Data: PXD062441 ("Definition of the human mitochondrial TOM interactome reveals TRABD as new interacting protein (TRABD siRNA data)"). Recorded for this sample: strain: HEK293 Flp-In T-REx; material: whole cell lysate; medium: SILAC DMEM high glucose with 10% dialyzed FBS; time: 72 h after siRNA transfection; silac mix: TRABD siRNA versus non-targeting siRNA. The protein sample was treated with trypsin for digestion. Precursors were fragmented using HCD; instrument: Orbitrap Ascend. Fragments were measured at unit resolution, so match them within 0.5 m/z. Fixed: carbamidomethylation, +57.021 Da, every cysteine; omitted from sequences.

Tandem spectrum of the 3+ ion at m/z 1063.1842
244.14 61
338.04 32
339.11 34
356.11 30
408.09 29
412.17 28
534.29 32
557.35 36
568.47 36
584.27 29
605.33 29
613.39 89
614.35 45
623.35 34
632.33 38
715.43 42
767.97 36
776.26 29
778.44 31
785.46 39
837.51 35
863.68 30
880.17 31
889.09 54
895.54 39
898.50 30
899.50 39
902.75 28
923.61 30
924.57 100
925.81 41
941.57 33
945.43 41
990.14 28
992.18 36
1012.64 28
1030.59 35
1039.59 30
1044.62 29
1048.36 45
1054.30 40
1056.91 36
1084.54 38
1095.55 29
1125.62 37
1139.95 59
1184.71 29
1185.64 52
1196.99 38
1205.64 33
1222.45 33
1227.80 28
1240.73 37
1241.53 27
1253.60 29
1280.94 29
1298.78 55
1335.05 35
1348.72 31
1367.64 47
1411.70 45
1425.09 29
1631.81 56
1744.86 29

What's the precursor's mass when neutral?
The expression (m/z − 1.00728) × 3 evaluates to 3186.531 Da.

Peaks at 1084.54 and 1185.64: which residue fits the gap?
Subtraction gives 101.10, which matches the residue mass of threonine (T) (101.05).

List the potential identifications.
  SK[Label:13C(6)15N(2)]DYEFMWNPHLGYILTCPSNLGTGLR[Label:13C(6)15N(4)] [firm]

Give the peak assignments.
339.11 = b3; 605.33 = b9++; 778.44 = b6; 889.09 = b14++; 924.57 = y9; 941.57 = y17++; 945.43 = b15++ or b24+++; 990.14 = y18++; 1084.54 = y10; 1095.55 = b8; 1139.95 = y20++; 1185.64 = y11; 1205.64 = y21++; 1298.78 = y12; 1411.70 = y13; 1425.09 = y24++; 1631.81 = y15; 1744.86 = y16

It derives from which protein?
Creatine kinase B-type (CKB, P12277), residues 266 to 292.

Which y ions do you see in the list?
y9, y10, y11, y12, y13, y15, y16, y17, y18, y20, y21 and y24.

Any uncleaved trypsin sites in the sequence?
Zero missed sites.